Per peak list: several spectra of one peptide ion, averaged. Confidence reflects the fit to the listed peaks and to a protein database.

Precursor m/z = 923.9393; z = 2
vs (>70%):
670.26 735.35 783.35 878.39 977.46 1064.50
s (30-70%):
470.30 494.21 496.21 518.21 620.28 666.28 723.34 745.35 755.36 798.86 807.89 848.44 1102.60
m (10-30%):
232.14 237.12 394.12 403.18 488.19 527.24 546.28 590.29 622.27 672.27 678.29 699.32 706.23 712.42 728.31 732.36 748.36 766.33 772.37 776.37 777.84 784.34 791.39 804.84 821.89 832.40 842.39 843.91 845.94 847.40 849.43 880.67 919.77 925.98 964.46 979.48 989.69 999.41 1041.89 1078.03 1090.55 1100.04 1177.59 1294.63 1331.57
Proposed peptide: YIDYDITDILQMMGR
Reliability: firm, 99%
Could also be: -
Modifications: none
Formula: C81H127N19O26S2
Theoretical neutral mass: 1845.8641 Da
Bond coverage: 8 of 14
Residues the ladder does not order: I2-D5, T7-D8, G14-R15
Annotated peaks: 232.14: y2; 394.12: internal-DYD; 494.21: y4; 622.27: y5; 670.26: b5; 735.35: y6; 783.35: b6; 784.34: b6 isotope; 842.39: y14++; 848.44: y7; 999.41: b8; 1064.50: y9; 1177.59: y10

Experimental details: Biological source: Zea mays. Frag. method: CID.